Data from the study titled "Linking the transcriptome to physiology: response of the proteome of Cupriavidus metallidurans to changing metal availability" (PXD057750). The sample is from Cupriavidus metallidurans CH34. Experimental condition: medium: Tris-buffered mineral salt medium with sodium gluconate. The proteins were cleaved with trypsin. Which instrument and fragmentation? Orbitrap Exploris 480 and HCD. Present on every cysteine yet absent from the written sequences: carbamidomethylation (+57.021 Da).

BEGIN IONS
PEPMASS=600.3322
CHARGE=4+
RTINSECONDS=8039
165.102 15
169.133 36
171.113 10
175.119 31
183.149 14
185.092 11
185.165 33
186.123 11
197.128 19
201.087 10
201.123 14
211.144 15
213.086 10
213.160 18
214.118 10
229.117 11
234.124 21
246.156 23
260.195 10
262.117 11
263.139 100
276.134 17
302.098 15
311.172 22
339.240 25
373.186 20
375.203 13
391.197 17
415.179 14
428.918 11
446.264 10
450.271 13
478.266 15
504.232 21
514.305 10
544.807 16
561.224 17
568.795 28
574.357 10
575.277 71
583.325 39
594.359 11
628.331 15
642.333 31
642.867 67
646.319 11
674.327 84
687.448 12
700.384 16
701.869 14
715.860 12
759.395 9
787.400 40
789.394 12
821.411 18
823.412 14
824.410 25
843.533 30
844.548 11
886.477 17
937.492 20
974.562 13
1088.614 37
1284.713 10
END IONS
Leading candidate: MKDDAIIVLDPVNMGVIKDALK - 99%
PTMs: none
Chemical formula: C106H184N26O32S2
Calculated mass: 2397.3011 Da
Intensity explained: 34%
Backbone bonds with an ion: 13 of 21
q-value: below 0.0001
Neutral mass: 2397.300 Da
Ion assignments:
674.327 b6
642.867 y12 2+
787.400 b7
1088.614 y10
843.533 y8
311.172 int(PVN)
561.224 b5
886.477 b8
700.384 y13 2+
544.807 y10 2+
302.098 int(DDA)
415.179 int(DDAI)
974.562 y9
687.448 y6
646.319 a6
428.918 y12 3+
446.264 y4
574.357 y5
1284.713 y12
260.195 y2